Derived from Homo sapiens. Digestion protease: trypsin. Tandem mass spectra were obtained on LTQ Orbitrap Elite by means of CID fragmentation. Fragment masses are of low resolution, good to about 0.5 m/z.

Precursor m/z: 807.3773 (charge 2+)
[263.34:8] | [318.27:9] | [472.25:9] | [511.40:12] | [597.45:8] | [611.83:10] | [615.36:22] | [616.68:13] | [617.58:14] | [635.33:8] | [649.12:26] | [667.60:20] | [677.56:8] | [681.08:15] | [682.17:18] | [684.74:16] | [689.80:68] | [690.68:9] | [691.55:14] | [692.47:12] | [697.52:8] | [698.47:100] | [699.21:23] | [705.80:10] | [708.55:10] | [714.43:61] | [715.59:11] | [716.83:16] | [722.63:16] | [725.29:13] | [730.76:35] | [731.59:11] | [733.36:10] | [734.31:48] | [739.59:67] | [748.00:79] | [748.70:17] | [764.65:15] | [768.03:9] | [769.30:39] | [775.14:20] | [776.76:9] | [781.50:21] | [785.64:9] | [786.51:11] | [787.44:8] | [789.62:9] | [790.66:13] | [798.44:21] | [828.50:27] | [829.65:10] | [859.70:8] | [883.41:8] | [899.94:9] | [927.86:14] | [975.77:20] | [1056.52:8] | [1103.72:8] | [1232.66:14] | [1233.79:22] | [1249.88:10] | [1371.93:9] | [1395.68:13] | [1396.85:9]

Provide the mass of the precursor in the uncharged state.
Mass (neutral) 1612.740 Da, computed as (m/z − 1.00728) × 2.

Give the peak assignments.
511.40 = y4, 786.51 = y6 +FQ, 1371.93 = y11, 615.36 = b5, 714.43 = b6 +V, 828.50 = b7 +N, 1103.72 = b9 +FQ, 1232.66 = b10 +E, 1395.68 = b11 +Y, 698.47 = b11^2+, 748.00 = b12^2+ +V, 883.41 = y7-NH3, 597.45 = b5-H2O, 697.52 = b6-NH3, 798.44 = p-H2O^2+, 715.59 = b6 isotope, 829.65 = b7 isotope, 1396.85 = b11 isotope

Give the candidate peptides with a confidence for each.
NKDQEVNFQEYVT
Probability: 99%